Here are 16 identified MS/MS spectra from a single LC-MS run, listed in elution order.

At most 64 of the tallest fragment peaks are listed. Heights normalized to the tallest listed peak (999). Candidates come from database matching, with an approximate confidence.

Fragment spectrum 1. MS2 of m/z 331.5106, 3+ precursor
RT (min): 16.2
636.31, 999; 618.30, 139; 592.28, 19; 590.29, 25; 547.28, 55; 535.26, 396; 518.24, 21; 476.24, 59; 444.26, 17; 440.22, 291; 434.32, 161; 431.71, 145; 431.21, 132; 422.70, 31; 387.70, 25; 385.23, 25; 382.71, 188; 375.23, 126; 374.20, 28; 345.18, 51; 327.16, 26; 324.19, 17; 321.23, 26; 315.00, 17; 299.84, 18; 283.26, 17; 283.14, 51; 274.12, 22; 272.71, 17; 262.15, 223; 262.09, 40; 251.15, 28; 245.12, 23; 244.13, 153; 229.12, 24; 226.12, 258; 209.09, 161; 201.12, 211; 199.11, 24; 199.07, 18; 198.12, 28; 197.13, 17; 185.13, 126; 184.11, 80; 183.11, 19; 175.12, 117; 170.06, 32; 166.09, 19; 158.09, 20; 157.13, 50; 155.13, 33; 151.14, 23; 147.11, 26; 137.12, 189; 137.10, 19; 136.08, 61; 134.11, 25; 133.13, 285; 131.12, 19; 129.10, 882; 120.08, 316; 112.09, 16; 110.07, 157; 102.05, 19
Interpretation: LDKTC(+57.02)ISR 0.99
Ions assigned: 636.31 y5, 535.26 y4, 440.22 y7 2+, 262.15 y2, 201.12 a2, 382.71 y6 2+, 244.13 internal DK, 431.71 y7-H2O 2+ M+1, 431.21 y7-H2O 2+, 375.23 y3, 175.12 y1, 345.18 internal DKT, 374.20 y6-NH3 2+, 327.16 internal DKT-H2O, 229.12 b2, 245.12 y2-NH3, 518.24 y4-NH3, 158.09 y1-NH3, 112.09 imm(R-NH3)

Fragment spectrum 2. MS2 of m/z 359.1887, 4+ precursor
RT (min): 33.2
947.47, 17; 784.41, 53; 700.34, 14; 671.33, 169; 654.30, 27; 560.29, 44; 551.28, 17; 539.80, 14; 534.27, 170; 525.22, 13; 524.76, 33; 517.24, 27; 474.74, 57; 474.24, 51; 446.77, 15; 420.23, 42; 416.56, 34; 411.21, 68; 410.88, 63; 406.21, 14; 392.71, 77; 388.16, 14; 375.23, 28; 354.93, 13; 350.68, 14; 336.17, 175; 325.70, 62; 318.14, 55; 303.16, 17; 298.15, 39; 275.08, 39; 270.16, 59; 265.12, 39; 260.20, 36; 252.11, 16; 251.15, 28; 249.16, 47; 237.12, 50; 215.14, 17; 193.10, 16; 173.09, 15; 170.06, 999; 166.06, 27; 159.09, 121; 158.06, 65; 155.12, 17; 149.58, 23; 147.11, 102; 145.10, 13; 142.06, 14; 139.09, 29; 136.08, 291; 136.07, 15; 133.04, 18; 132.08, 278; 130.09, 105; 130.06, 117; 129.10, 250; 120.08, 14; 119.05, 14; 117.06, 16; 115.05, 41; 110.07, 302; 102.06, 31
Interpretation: WKATYIHNC(+57.02)LK 0.99
Ions assigned: 110.07 imm(H), 136.08 imm(Y), 129.10 y1-H2O, 336.17 y5 2+, 534.27 y4, 671.33 y5, 159.09 imm(W), 130.09 y1-NH3, 147.11 y1, 392.71 y6 2+, 474.74 y7 2+ M+1, 784.41 y6, 474.24 y7 2+, 237.12 internal TY-CO, 560.29 y9 2+, 420.23 y3, 265.12 internal TY, 275.08 internal NC(+57.02), 298.15 b2-NH3, 260.20 y2, 416.56 y10 3+, 524.76 y8 2+, 251.15 internal IH, 517.24 y4-NH3, 654.30 y5-NH3, 149.58 b2-NH3 2+, 133.04 imm(C(cam)), 551.28 y9-H2O 2+, 947.47 y7, 252.11 internal HN, 173.09 internal AT, 388.16 internal NC(+57.02)L, 525.22 internal IHNC(+57.02), 145.10 internal AT-CO, 354.93 p-NH3 4+

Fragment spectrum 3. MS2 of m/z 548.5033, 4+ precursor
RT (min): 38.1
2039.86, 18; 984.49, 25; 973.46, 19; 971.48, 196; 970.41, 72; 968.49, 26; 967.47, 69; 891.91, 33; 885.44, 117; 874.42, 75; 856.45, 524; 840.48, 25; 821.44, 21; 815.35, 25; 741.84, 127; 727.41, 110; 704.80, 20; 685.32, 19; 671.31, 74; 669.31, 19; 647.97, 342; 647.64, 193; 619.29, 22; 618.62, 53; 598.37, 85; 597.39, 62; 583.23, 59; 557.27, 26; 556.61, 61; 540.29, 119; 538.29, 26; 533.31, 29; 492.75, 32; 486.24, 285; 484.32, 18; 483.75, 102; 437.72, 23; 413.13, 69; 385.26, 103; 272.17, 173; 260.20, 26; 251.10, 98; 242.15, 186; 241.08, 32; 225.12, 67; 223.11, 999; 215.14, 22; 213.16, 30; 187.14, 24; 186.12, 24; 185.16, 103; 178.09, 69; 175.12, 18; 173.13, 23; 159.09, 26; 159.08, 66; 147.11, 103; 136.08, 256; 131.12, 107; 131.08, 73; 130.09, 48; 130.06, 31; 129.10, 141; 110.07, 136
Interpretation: SYSADGKGTESHPPEDSWLK 0.99
Ions assigned: 223.11 a2, 647.97 y18 3+ M+1, 486.24 y8 2+, 136.08 imm(Y), 971.48 y8, 647.64 y18 3+, 129.10 y1-H2O, 110.07 imm(H), 741.84 y13 2+, 147.11 y1, 251.10 b2, 874.42 y7, 131.08 internal SA-CO, 159.08 internal SA, 556.61 y15 3+, 618.62 y17 3+, 130.09 y1-NH3, 891.91 y16 2+, 533.31 y4, 159.09 imm(W), 260.20 y2, 186.12 internal GK, 437.72 y7 2+

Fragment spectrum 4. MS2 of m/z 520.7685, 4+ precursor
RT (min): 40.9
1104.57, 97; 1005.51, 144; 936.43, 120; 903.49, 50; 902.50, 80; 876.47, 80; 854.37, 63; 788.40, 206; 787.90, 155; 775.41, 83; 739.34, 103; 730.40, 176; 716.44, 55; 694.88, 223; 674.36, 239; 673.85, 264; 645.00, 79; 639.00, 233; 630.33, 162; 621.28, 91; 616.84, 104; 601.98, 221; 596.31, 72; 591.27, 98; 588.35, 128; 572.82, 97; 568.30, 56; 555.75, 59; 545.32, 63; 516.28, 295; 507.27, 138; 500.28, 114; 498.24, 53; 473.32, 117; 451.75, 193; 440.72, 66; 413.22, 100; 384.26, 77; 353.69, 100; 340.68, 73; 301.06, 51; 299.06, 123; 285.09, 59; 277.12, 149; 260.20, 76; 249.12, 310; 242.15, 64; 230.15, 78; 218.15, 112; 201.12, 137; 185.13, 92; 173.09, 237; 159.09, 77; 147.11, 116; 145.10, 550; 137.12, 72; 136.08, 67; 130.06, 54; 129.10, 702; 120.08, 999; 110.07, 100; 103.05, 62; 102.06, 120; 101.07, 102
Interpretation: FETKDISDIEGEKDGIRK 0.99
Ions assigned: 120.08 imm(F), 129.10 y1-H2O, 249.12 a2, 516.28 y9 2+, 673.85 y12 2+, 601.98 y16 3+, 788.40 y14 2+ M+1, 451.75 y8 2+, 630.33 y11 2+, 787.90 y14 2+, 277.12 b2, 507.27 y9-H2O 2+, 201.12 internal IS, 588.35 y5, 936.43 b8, 102.06 imm(E), 473.32 y4, 147.11 y1, 572.82 y10 2+, 621.28 b5, 902.50 y8, 645.00 y17 3+, 230.15 internal TK, 568.30 y15 3+, 716.44 y6, 498.24 b13 3+
Likely interfering peptide: TAGVKVETTEDLVAK/3 at m/z 520.95, with 173.09 b2, 218.15 y2, 775.41 y7, 876.47 y8, 1005.51 y9, 1104.57 y10

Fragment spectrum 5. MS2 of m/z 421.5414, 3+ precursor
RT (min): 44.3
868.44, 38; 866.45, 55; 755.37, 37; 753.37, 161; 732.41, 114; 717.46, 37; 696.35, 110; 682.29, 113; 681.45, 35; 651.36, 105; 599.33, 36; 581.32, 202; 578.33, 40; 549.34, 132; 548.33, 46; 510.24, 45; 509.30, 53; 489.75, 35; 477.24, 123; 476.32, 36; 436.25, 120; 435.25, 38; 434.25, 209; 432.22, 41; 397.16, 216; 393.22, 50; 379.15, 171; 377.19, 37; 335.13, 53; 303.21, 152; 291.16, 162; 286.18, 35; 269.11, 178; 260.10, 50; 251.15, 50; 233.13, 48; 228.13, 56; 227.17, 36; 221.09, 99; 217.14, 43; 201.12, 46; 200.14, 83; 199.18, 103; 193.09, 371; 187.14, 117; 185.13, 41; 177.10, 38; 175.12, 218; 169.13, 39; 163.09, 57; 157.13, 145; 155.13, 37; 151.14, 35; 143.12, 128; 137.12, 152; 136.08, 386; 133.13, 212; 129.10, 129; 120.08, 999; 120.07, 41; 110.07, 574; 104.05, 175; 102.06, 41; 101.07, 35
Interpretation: HMQLGDFMKR 0.99
Ions assigned: 120.08 imm(F), 110.07 imm(H), 175.12 y1, 397.16 b3, 434.25 y3, 581.32 y4, 269.11 b2, 104.05 imm(M), 379.15 b3-H2O, 291.16 y4 2+, 753.37 y6, 303.21 y2, 682.29 b6, 696.35 y5, 866.45 y7, 260.10 internal MQ, 510.24 b4, 377.19 y6 2+, 101.07 imm(Q), 286.18 y2-NH3

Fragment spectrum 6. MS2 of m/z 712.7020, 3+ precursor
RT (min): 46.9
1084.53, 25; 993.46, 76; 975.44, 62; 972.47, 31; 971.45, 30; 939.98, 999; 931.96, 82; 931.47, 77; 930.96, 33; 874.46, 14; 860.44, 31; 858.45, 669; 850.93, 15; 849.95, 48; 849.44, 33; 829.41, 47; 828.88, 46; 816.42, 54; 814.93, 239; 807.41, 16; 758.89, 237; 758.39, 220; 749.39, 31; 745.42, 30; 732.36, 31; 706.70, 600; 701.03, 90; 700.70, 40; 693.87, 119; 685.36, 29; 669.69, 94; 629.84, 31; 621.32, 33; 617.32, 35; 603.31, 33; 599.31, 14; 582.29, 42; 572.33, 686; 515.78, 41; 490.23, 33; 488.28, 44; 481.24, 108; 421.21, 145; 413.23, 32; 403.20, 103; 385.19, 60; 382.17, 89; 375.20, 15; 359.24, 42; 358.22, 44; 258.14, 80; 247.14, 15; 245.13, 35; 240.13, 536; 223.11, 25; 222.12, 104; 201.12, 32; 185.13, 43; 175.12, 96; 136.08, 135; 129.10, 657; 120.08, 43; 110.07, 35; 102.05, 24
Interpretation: EKYSLEQDIREKEEAIR 0.99
Ions assigned: 939.98 y15 2+, 572.33 y9 2+, 858.45 y14 2+, 706.70 p-H2O 3+, 240.13 b2-H2O, 814.93 y13 2+, 758.89 y12 2+ M+1, 758.39 y12 2+, 421.21 b3, 136.08 imm(Y), 693.87 y11 2+, 403.20 b3-H2O, 175.12 y1, 669.69 y16 3+, 258.14 b2, 993.46 b8, 975.44 b8-H2O, 849.95 y14-H2O 2+ M+1, 488.28 y4, 185.13 internal AI, 359.24 y3, 515.78 y8 2+, 617.32 y5, 603.31 b5-H2O, 490.23 b4-H2O, 621.32 b5, 849.44 y14-H2O 2+, 201.12 internal SL, 629.84 y10 2+, 749.39 y12-H2O 2+, 745.42 y6, 685.36 y11-NH3 2+, 102.05 a1, 599.31 y5-H2O, 874.46 y7

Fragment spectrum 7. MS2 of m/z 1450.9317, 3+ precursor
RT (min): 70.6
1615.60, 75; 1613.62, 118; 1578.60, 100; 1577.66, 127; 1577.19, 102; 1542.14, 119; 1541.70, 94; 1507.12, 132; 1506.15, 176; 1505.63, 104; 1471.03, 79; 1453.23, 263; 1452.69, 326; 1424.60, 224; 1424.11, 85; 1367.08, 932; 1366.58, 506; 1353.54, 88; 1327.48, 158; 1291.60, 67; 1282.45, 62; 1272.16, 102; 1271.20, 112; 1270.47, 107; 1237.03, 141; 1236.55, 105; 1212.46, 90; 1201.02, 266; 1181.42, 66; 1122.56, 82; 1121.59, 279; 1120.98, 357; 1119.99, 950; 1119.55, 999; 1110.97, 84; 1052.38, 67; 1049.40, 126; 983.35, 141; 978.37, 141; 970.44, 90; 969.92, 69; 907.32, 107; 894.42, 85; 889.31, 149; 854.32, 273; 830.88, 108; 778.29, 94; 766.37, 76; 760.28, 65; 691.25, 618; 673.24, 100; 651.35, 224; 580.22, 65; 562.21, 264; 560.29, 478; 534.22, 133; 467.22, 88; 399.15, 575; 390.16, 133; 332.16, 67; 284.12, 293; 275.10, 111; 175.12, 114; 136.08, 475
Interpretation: (+42.01)-SYPADDYESEAAYDPYAYPSDYDMHTGDPKQDLAYER 0.99
Ions assigned: 1367.08 y23 2+ M+1, 691.25 b6, 399.15 internal PADD, 1366.58 y23 2+, 560.29 y9 2+, 136.08 imm(Y), 284.12 internal PAD, 854.32 b7, 1201.02 y20 2+, 562.21 internal PADDY, 1424.60 y24 2+ M+1, 651.35 y5, 983.35 b8, 390.16 b3, 175.12 y1, 275.10 b2-H2O, 830.88 y14 2+, 1270.47 b11, 1236.55 y21 2+, 1505.63 y25 2+, 673.24 b6-H2O, 467.22 y3, 894.42 y7, 1424.11 y24 2+, 1110.97 y19-NH3 2+, 1471.03 b25-H2O 2+, 766.37 y6, 969.92 y16 2+, 1291.60 y11, 1052.38 b9-H2O, 332.16 internal YPA, 1181.42 b10-H2O

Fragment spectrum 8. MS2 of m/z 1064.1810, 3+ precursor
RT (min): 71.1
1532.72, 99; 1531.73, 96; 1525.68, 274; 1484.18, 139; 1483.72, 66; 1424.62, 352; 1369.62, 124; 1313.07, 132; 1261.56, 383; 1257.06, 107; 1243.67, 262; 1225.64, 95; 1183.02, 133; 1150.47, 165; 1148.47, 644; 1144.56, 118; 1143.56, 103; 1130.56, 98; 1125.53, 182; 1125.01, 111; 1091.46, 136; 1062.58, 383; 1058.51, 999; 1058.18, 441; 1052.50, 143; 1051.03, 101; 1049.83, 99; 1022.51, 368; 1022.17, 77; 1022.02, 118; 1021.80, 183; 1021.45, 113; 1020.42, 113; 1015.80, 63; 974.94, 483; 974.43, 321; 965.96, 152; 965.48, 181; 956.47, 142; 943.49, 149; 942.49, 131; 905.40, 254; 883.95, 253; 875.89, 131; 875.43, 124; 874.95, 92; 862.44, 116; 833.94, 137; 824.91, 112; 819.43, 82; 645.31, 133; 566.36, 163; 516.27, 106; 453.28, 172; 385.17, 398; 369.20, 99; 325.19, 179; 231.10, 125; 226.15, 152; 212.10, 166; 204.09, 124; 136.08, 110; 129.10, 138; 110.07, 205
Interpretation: KPNIINFDTSLPTSHTYLGADMEEFHGR 0.99
Ions assigned: 1058.51 p-NH3 3+, 1148.47 y10, 974.94 y17 2+ M+1, 1058.18 p-H2O 3+, 1261.56 y11, 1424.62 y12, 974.43 y17 2+, 1525.68 y13, 1243.67 b11, 905.40 y7, 883.95 b16 2+, 110.07 imm(H), 965.48 b17 2+, 325.19 internal PNI, 453.28 b4, 212.10 internal PN, 566.36 b5, 226.15 b2, 943.49 b8 M+1, 956.47 b17-H2O 2+, 1091.46 y9, 645.31 y5, 1313.07 y23 2+, 942.49 b8, 1369.62 y24 2+, 1022.02 b18 2+, 1020.42 y8, 824.91 b15-NH3 2+, 1125.01 y20 2+, 136.08 imm(Y), 516.27 y4, 1143.56 b21 2+, 369.20 y3, 1531.73 y27 2+, 1225.64 b11-H2O, 874.95 b16-H2O 2+

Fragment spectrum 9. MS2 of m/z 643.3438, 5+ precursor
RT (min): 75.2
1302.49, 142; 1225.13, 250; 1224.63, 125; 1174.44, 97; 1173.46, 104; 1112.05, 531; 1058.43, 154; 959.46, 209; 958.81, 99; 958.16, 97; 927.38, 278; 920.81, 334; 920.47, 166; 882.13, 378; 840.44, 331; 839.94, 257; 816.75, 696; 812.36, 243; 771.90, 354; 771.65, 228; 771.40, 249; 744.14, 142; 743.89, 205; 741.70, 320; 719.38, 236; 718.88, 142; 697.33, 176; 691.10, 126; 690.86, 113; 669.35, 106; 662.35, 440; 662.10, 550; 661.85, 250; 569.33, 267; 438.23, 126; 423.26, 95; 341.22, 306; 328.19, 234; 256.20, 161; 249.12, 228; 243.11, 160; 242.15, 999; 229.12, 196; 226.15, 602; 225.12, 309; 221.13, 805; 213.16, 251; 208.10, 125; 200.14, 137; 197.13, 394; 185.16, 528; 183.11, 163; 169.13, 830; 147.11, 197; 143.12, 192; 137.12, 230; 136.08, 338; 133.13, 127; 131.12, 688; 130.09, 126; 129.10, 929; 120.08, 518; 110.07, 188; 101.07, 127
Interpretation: LQVLDPVPKPVIKIEKIEDMDDNC(+57.02)YLK 0.99
Ions assigned: 242.15 b2, 129.10 y1-H2O, 816.75 y20 3+, 1112.05 y18 2+, 882.13 y22 3+, 136.08 imm(Y), 920.81 y23 3+ M+1, 741.70 y18 3+, 225.12 b2-NH3, 341.22 b3, 927.38 y7, 569.33 b5, 1225.13 y20 2+ M+1, 812.36 y6, 328.19 internal VLD, 147.11 y1, 697.33 y5, 920.47 y23 3+, 1058.43 y8, 1302.49 y10, 101.07 imm(Q), 130.09 y1-NH3, 1224.63 y20 2+, 1173.46 y9, 958.16 y24 3+, 423.26 y3

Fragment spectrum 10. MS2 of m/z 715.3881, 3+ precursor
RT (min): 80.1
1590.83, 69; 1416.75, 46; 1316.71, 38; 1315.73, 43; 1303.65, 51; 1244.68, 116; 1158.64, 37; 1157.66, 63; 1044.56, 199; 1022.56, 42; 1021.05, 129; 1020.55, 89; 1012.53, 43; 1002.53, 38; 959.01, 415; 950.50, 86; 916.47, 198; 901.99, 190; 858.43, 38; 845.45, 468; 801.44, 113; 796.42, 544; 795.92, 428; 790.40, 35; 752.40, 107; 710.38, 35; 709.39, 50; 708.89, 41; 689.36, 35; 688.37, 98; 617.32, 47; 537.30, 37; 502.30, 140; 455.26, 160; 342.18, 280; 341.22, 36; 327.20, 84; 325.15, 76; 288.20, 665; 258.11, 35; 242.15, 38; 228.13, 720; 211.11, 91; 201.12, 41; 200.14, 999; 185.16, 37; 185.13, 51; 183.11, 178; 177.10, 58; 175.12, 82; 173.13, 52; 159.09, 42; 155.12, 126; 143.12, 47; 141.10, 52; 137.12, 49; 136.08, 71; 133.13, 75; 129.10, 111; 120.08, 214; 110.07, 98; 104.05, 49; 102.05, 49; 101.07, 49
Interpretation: NLNLVSSTASIKDLADVDLR 0.99
Ions assigned: 200.14 a2, 228.13 b2, 288.20 y2, 796.42 y15 2+ M+1, 845.45 y16 2+, 795.92 y15 2+, 959.01 y18 2+, 342.18 b3, 1044.56 y9, 916.47 y8, 901.99 y17 2+, 183.11 internal SI-H2O, 455.26 b4, 502.30 y4, 1244.68 y11, 801.44 y7, 752.40 y14 2+, 688.37 y6, 211.11 b2-NH3, 950.50 y18-NH3 2+, 327.20 internal NLV, 175.12 y1, 325.15 b3-NH3, 1590.83 y15, 1157.66 y10, 173.13 internal SI-CO, 185.13 internal LA, 709.39 y13 2+ M+1, 617.32 y5, 1416.75 y13, 708.89 y13 2+, 201.12 internal SI, 537.30 b5-NH3, 341.22 internal LNL, 710.38 b7-H2O

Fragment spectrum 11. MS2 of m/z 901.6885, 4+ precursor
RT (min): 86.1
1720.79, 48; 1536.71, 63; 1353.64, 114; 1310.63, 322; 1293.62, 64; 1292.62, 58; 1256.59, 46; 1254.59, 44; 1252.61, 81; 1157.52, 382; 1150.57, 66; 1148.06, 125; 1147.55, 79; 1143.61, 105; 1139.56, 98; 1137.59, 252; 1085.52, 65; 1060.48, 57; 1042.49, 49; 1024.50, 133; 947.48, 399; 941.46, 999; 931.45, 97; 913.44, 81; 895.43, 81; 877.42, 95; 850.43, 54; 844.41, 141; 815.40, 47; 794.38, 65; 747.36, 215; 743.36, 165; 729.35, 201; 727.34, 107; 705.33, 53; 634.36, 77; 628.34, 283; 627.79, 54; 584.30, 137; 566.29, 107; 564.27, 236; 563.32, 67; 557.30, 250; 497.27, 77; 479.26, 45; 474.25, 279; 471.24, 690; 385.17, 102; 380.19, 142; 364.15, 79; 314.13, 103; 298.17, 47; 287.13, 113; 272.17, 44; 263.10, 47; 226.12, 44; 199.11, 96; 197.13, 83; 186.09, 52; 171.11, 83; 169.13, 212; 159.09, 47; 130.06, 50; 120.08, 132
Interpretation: GGATPLSYPSPGPQPPGPSWTATFDPVPTDAPTSPR 0.90
Ions assigned: 941.46 y9, 471.24 y9 2+, 1310.63 b14, 628.34 y6, 1137.59 y11, 557.30 y5, 564.27 internal PSPGPQ, 747.36 b8, 169.13 internal PV-CO, 729.35 b8-H2O, 743.36 y7, 380.19 internal PGPQ, 844.41 b9, 584.30 b7, 120.08 imm(F), 1148.06 y22 2+ M+1, 287.13 b4, 566.29 b7-H2O, 314.13 internal PTD, 385.17 internal PTDA, 931.45 b10, 199.11 internal TP, 197.13 internal PV, 171.11 internal TP-CO, 1252.61 y12, 913.44 b10-H2O, 364.15 internal TFD, 1147.55 y22 2+, 497.27 b6, 1085.52 b12, 1293.62 b14-H2O M+1, 1292.62 b14-H2O, 186.09 b3, 159.09 imm(W), 298.17 internal PLS, 263.10 internal FD, 479.26 b6-H2O, 226.12 internal PQ, 272.17 y2

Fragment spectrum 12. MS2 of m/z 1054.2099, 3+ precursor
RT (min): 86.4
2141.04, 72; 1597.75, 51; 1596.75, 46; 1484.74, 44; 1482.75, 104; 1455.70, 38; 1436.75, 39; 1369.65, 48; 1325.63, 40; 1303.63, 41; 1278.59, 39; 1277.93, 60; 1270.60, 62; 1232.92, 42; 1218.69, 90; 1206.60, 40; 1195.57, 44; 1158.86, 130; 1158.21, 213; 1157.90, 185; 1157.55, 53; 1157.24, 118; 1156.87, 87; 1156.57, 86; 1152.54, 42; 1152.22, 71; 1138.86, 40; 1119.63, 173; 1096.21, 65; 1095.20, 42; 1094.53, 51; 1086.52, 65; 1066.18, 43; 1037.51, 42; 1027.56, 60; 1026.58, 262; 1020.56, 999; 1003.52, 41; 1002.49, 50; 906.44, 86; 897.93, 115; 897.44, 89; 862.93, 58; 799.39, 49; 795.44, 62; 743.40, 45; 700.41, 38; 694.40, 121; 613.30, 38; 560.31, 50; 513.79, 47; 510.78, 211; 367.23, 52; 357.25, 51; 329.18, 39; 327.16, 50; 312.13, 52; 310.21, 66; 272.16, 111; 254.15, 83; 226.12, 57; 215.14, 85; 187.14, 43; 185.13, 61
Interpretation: LTITQFMNHPWINQSMVVPQTPLHTAR 0.90
Ions assigned: 1020.56 y9, 510.78 y9 2+, 1119.63 y10, 694.40 y6, 897.93 b15-NH3 2+, 1482.75 b12, 1218.69 y11, 897.44 b15-H2O 2+, 906.44 b15 2+, 215.14 b2, 2141.04 b18, 310.21 b3-H2O, 1086.52 b9, 795.44 y7, 862.93 b14 2+, 226.12 internal PQ, 560.31 y10 2+, 327.16 internal PQT, 1369.65 b11, 1484.74 b26-H2O 2+, 187.14 a2, 1003.52 y9-NH3, 1436.75 y13

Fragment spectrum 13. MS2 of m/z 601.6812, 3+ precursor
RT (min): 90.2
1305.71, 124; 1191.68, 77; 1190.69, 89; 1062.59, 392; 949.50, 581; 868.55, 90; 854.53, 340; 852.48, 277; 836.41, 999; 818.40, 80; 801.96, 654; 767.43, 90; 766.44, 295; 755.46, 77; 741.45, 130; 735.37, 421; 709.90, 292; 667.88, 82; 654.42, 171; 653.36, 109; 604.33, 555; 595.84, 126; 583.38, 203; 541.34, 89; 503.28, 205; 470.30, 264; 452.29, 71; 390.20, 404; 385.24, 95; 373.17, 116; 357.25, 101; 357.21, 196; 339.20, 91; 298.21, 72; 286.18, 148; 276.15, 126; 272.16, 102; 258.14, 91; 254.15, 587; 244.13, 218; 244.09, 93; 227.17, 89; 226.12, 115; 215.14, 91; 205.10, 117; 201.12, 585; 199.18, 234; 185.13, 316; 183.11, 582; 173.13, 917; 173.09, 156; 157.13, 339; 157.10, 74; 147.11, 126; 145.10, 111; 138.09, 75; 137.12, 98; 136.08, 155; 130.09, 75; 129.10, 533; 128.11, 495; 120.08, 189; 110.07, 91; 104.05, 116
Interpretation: VTAILDKLITMTINEK 0.99
Ions assigned: 836.41 y7, 173.13 a2, 801.96 y14 2+, 254.15 b3-H2O, 201.12 b2, 183.11 b2-H2O, 949.50 y8, 604.33 y5, 129.10 y1-H2O, 735.37 y6, 390.20 y3, 1062.59 y9, 854.53 b8, 157.13 internal AI-CO, 185.13 internal AI, 766.44 y13 2+, 709.90 y12 2+, 852.48 y15 2+, 470.30 internal ILDK, 199.18 internal IL-CO, 244.13 internal DK, 503.28 y4, 357.21 internal LDK, 173.09 internal TA, 286.18 internal TAI, 741.45 b7, 276.15 y2, 595.84 y10 2+, 147.11 y1, 1305.71 y11, 104.05 imm(M), 373.17 y3-NH3, 145.10 internal TA-CO, 653.36 y11 2+, 272.16 b3, 357.25 a4, 385.24 b4, 244.09 internal NE, 215.14 internal IT, 258.14 y2-H2O, 227.17 internal IL, 818.40 y7-H2O, 130.09 y1-NH3, 298.21 internal AIL

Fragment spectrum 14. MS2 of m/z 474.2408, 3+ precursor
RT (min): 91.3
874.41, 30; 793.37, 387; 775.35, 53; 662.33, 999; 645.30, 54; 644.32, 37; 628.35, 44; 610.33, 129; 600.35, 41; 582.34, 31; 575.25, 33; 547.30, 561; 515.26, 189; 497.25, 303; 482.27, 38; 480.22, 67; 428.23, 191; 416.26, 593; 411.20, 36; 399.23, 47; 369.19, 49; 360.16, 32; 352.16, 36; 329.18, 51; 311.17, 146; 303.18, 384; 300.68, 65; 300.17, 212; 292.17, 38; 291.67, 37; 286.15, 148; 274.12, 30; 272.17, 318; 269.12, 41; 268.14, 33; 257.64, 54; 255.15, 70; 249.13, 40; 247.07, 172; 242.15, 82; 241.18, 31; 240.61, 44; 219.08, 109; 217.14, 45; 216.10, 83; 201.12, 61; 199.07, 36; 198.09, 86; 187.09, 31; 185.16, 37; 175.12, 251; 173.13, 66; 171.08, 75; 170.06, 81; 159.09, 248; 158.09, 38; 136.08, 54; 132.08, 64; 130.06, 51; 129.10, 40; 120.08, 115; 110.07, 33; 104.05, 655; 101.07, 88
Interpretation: WIQSIMDMLQR 0.99
Ions assigned: 662.33 y5, 104.05 imm(M), 416.26 y3, 547.30 y4, 793.37 y6, 303.18 y2, 272.17 a2, 497.25 y8 2+, 175.12 y1, 159.09 imm(W), 300.17 b2, 428.23 b3, 515.26 b4, 247.07 internal MD, 286.15 y2-NH3, 311.17 internal IQS-H2O, 610.33 b5-H2O, 219.08 internal MD-CO, 101.07 imm(Q), 198.09 internal QS-H2O, 216.10 internal QS, 242.15 internal IQ, 173.13 internal SI-CO, 201.12 internal SI, 645.30 y5-NH3, 775.35 y6-H2O, 329.18 internal IQS, 399.23 y3-NH3, 628.35 b5, 600.35 a5, 158.09 y1-NH3, 644.32 y5-H2O, 411.20 b3-NH3, 360.16 internal IMD, 874.41 b7

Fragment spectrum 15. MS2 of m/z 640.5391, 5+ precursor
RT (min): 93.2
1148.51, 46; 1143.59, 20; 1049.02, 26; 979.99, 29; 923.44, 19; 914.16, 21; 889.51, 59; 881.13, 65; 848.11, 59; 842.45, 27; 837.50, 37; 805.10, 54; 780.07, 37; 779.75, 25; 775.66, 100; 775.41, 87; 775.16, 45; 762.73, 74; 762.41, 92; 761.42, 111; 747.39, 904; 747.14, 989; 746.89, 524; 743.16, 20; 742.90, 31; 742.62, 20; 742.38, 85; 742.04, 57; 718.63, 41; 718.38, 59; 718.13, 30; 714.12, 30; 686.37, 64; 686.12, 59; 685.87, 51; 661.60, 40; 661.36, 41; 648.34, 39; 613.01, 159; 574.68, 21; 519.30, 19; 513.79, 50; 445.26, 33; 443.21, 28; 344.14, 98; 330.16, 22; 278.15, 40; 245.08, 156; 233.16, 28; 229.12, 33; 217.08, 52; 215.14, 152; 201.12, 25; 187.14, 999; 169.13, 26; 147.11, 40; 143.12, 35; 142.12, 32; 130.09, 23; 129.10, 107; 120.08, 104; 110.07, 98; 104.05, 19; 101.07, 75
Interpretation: TIDEVVEKGFEDDRIEALLHKIEIQMK 0.99
Ions assigned: 187.14 a2, 613.01 y15 3+, 215.14 b2, 761.42 y6, 129.10 y1-H2O, 120.08 imm(F), 110.07 imm(H), 344.14 internal DEV, 101.07 imm(Q), 881.13 y22 3+, 889.51 y7, 848.11 y21 3+, 805.10 y20 3+, 513.79 y8 2+, 278.15 y2, 147.11 y1, 648.34 y5, 445.26 y7 2+, 443.21 internal DEVV, 130.09 y1-NH3, 330.16 b3, 914.16 y23 3+, 574.68 y14 3+, 519.30 y4, 104.05 imm(M)

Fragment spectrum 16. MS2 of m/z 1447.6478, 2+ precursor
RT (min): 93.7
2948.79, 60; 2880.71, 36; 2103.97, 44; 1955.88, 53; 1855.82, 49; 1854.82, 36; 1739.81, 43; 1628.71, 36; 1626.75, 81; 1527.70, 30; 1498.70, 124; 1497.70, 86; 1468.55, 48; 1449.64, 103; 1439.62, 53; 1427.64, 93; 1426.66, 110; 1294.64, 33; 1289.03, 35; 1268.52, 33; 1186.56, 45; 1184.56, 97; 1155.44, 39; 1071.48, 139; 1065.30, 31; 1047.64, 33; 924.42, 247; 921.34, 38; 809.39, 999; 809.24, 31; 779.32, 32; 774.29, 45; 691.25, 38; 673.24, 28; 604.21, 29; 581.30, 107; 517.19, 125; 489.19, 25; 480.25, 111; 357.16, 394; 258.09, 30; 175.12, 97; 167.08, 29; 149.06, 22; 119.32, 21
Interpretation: C(+57.02)PVC(+57.02)SSTFTDLEANQLFDPMTGTFR 0.90
Ions assigned: 809.39 y7, 357.16 b3, 924.42 y8, 1071.48 y9, 517.19 b4, 1498.70 y13 M+1, 480.25 y4, 1426.66 y12, 581.30 y5, 1184.56 y10, 175.12 y1, 1497.70 y13, 1626.75 y14, 774.29 b7-H2O, 1155.44 b10, 691.25 b6, 1268.52 b11, 258.09 b2, 673.24 b6-H2O

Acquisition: Derived from Homo sapiens. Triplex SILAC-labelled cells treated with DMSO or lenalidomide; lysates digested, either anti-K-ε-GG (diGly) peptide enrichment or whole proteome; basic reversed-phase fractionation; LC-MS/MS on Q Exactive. Recorded for this sample: extract: whole proteome; method: triplex SILAC (light/medium/heavy), basic reversed-phase fractionation, Q Exactive; silac mix: light lenalidomide 1 uM, medium lenalidomide 10 uM, heavy DMSO; fraction: 14. The proteins had been digested by trypsin. Fragmented using HCD.